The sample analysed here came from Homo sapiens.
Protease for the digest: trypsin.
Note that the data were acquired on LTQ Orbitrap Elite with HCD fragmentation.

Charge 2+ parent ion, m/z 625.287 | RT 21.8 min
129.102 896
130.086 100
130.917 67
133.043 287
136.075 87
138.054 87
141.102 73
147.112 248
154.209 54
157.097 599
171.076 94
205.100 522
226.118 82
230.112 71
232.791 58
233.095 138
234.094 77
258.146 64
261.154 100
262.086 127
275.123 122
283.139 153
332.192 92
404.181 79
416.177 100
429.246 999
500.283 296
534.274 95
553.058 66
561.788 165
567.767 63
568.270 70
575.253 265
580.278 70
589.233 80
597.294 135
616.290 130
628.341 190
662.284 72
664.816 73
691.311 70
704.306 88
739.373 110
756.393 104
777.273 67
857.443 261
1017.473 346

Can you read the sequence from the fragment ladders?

The precursor sits at m/z 625.287 with charge 2+, so the neutral mass is 1248.559 Da.

y-ion ladder, read starting at the C-terminus, from H2O plus a proton (19.018):
y1 147.112: +128.094 = K
y3 332.192: +185.080 = a gap that could be A + N, or G + Q
y4 429.246: +97.054 = P
y5 500.283: +71.037 = A
y6 628.341: +128.058 = Q
y7 756.393: +128.052 = Q
y8 857.443: +101.050 = T
y9 1017.473: +160.030 = C(+57.02)
The whole peptide (MH+) lies 232.09 above the last y ion, matching a gap that could be M + T

That gives [232.09]C[Carbamidomethyl]TQQAP[185.080]K; these steps do not settle the rest.

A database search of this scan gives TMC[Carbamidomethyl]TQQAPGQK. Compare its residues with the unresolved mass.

TM accounts for the 232.09 gap (calc. 232.088).
GQ accounts for the 185.080 gap (calc. 185.080).
Peptide mass: 1248.559 Da (calculated).

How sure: firm, 99%
What each peak is: 147.11 -> y1 +K, 332.19 -> y3 +GQ, 429.25 -> y4 +P, 500.28 -> y5 +A, 628.34 -> y6 +Q, 756.39 -> y7 +Q, 857.44 -> y8 +T, 1017.47 -> y9 +C[Carbamidomethyl], 233.10 -> b2 +TM, 129.10 -> y1-H2O, 130.09 -> y1-NH3, 258.15 -> y2-NH3, 739.37 -> y7-NH3, 205.10 -> a2, 616.29 -> precursor-H2O++, 226.12 -> int(APG), 230.11 -> int(TQ), 262.09 -> int(C[Carbamidomethyl]T), 283.14 -> int(PGQ), 133.04 -> imm(C(cam))